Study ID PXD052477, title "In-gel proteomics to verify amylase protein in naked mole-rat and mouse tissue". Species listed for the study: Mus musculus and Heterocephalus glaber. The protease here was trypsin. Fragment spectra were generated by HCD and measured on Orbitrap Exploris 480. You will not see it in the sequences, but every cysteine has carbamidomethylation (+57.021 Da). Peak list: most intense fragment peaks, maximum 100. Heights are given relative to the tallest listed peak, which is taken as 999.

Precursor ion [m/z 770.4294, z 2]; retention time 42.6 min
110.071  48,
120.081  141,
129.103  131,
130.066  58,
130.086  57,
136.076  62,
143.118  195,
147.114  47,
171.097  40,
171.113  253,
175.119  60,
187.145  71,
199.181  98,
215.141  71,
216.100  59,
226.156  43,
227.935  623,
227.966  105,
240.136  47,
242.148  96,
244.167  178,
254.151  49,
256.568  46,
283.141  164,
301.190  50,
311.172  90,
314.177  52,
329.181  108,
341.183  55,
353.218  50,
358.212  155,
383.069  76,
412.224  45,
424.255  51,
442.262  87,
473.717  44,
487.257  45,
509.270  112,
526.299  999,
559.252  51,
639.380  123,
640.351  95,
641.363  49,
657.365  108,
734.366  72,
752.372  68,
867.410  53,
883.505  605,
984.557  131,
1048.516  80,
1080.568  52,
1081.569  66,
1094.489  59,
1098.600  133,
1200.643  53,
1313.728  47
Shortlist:
1. AVASLNTPFIPANPK 99%
Elemental formula: C71H114N18O20
Bond coverage: 11 of 14
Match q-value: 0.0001
Neutral mass: 1538.844 Da
Identified fragments:
120.081 immonium F
129.103 y1-H2O
130.086 y1-NH3
143.118 a2
147.114 y1
171.113 b2
216.100 internal NT
226.156 y2-H2O
242.148 b3
244.167 y2
283.141 internal PAN
301.190 a4
311.172 b4-H2O
329.181 b4
341.183 y3-NH3
358.212 y3
412.224 y4-NH3
424.255 b5-H2O
442.262 b5
509.270 y5-NH3
526.299 y5
639.380 y6
657.365 b7
883.505 y8
984.557 y9
1080.568 y10-H2O
1081.569 y10-NH3
1098.600 y10